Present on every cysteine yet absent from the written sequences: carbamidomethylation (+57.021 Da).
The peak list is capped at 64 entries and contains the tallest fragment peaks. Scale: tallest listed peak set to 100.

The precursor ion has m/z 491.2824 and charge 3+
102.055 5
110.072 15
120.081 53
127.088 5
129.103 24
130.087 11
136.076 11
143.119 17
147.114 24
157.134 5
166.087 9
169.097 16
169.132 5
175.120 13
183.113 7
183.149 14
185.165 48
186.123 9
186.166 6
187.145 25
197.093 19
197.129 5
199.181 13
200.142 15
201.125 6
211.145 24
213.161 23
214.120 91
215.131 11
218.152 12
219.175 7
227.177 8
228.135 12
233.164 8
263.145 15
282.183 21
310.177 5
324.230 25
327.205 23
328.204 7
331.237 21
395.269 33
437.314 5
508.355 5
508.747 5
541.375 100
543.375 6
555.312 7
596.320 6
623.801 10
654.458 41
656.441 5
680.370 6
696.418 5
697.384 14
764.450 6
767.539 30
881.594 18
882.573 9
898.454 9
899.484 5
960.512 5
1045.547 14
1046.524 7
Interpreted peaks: 147.114 (y1) | 310.177 (y2) | 696.418 (y5) | 898.454 (y7) | 1045.547 (y8) | 213.161 (b2) | 129.103 (y1-H2O) | 130.087 (y1-NH3) | 185.165 (a2) | 120.081 (imm(F)) | 136.076 (imm(Y))
Best candidate: IVTLFSDFK[+14.0157]PYK
Certainty: toss-up

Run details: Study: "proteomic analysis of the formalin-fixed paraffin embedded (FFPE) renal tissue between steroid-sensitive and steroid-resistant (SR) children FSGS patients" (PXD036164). The sample originates from Homo sapiens. Sample details: material: kidney biopsy, formalin-fixed paraffin-embedded; clinical group: focal segmental glomerulosclerosis (children). Digestion enzyme: trypsin. Mass spectrometer Q Exactive HF, fragmentation HCD.